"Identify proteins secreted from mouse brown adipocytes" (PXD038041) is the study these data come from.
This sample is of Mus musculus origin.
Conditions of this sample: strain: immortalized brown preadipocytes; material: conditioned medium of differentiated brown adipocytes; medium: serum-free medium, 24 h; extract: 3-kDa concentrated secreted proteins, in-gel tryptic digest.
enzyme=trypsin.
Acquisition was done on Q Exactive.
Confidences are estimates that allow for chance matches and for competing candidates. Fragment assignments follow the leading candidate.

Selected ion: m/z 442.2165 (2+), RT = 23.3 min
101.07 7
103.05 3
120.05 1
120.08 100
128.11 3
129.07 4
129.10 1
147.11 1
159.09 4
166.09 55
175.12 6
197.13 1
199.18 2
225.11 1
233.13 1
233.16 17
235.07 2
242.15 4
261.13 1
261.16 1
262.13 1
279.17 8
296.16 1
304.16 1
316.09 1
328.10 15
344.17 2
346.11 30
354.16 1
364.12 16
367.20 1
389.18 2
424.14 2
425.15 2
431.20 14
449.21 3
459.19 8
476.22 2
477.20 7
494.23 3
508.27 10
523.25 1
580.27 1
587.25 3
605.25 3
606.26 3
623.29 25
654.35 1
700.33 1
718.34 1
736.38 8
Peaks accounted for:
166.09: y1
279.17: y2
364.12: b3
477.20: b4
718.34: b6
261.16: y2-H2O
346.11: b3-H2O
459.19: b4-H2O
587.25: b5-H2O
654.35: b6-CH4SO
700.33: b6-H2O
449.21: a4
233.13: int(M[Oxidation]I-CO)
235.07: int(SM[Oxidation])
242.15: int(IQ)
261.13: int(M[Oxidation]I)
389.18: int(M[Oxidation]IQ)
476.22: int(SM[Oxidation]IQ)
101.07: imm Q
120.08: imm F
ID: ESM[Oxidation]IQLF [98%]
Mods: oxidation on M3
Elemental formula: C39H62N8O13S
Calculated monoisotopic mass: 882.4157 Da
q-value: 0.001
Precursor neutral mass: 882.418 Da